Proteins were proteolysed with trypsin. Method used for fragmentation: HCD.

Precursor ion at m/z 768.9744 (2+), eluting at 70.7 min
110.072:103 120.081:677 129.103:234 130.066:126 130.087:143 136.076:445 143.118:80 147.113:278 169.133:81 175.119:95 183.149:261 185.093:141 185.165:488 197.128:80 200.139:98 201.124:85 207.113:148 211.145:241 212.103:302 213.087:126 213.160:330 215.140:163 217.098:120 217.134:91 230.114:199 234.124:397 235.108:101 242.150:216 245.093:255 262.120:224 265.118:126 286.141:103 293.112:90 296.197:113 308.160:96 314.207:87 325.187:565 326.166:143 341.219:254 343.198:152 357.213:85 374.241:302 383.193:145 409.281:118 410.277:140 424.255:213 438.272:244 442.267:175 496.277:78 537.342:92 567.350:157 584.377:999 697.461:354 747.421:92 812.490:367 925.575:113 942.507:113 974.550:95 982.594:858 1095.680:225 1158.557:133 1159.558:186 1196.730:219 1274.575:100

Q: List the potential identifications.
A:
  VLQTLGIDLPINIK [0.99]

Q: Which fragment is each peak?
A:
129.103: y1-H2O
130.087: y1-NH3
147.113: y1
183.149: LP-CO internal
185.165: a2
197.128: TL-H2O internal
211.145: LP internal
212.103: QT-H2O internal
213.160: b2
215.140: TL internal
230.114: QT internal
242.150: LQ internal
286.141: GID internal
325.187: PIN internal
341.219: b3
343.198: LQT internal
357.213: y3-NH3
374.241: y3
424.255: b4-H2O
438.272: LPIN internal
442.267: b4
537.342: b5-H2O
567.350: y5-NH3
584.377: y5
697.461: y6
812.490: y7
925.575: y8
982.594: y9
1095.680: y10
1196.730: y11

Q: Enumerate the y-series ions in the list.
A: y1, y3, y5, y6, y7, y8, y9, y10 and y11.

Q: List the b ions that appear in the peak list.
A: b2, b3 and b4.